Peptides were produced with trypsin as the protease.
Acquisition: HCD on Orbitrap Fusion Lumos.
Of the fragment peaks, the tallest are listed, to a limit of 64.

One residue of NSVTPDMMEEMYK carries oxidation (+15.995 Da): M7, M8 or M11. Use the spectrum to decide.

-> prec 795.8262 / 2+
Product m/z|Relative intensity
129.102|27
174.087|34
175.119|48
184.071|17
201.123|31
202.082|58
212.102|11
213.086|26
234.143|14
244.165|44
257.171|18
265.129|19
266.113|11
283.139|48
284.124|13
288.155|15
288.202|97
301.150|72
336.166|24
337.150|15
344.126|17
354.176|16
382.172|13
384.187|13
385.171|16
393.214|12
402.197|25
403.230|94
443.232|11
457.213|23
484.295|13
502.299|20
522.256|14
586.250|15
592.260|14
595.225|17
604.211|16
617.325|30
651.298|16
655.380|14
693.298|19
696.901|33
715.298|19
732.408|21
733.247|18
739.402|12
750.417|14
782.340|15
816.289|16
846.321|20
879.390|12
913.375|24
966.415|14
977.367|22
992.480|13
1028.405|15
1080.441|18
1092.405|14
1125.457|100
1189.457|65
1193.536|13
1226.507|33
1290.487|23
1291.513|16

y3 at 457.213, y4 at 586.250 and y5 at 715.298 will fit M11 but will not fit M8. The ion evidence from y3 at 457.213, y5 at 715.298 and y6 at 846.321 matches a modified M11 and not a modification on M7. M11 carries the modification: NSVTPDMMEEM(+15.99)YK.

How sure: near certain
Ion assignments: 1125.457 -> y9-CH4SO; 301.150 -> b3; 1189.457 -> y9; 202.082 -> b2; 283.139 -> b3-H2O; 174.087 -> a2; 1226.507 -> y10-CH4SO; 129.102 -> y1-H2O; 402.197 -> b4; 913.375 -> y7-CH4SO; 457.213 -> y3; 1290.487 -> y10; 977.367 -> y7; 846.321 -> y6; 715.298 -> y5; 733.247 -> internal-PDMMEE; 595.225 -> y9 2+; 344.126 -> internal-PDM; 184.071 -> b2-H2O; 604.211 -> internal-PDMME; 385.171 -> b4-NH3; 651.298 -> y5-CH4SO; 586.250 -> y4; 1028.405 -> y8-CH4SO; 782.340 -> y6-CH4SO; 288.155 -> internal-SVT; 1092.405 -> y8; 522.256 -> y4-CH4SO; 384.187 -> b4-H2O; 284.124 -> b3-NH3; 393.214 -> y3-CH4SO